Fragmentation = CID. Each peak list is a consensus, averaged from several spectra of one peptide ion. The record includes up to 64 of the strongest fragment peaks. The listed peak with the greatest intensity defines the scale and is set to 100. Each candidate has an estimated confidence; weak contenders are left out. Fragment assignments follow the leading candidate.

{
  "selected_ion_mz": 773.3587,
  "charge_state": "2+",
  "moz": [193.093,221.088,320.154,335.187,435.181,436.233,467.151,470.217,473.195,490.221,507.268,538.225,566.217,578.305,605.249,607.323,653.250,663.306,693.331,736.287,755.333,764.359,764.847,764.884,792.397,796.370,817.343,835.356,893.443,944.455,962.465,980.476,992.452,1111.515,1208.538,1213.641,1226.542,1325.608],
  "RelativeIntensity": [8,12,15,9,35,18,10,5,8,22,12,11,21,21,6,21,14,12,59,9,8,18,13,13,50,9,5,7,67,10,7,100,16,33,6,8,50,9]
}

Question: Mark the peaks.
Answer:
- 335.187: y3+ +STK
- 436.233: y4+ +T
- 507.268: y5+ +A
- 578.305: y6+ +A
- 693.331: y7+ +D
- 792.397: y8+ +V
- 893.443: y9+ +T
- 980.476: y10+ +S
- 1111.515: y11+ +M
- 1226.542: y12+ +D
- 1325.608: y13+ +V
- 663.306: y13++
- 221.088: b2+ +GY
- 320.154: b3+ +V
- 435.181: b4+ +D
- 566.217: b5+ +M
- 653.250: b6+ +S
- 962.465: y10-H2O+
- 1208.538: y12-H2O+
- 736.287: b7-H2O+
- 835.356: b8-H2O+
- 193.093: a2+
- 538.225: a5+

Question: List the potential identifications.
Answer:
1) GYVDMSTVDAATSTK (0.99)

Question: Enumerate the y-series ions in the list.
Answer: y3, y4, y5, y6, y7, y8, y9, y10, y11, y12 and y13.

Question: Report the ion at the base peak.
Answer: m/z 980.476 is labelled y10+, which refers to the last 10 residues (STVDAATSTK), charge 1+.

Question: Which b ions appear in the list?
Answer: b2, b3, b4, b5 and b6.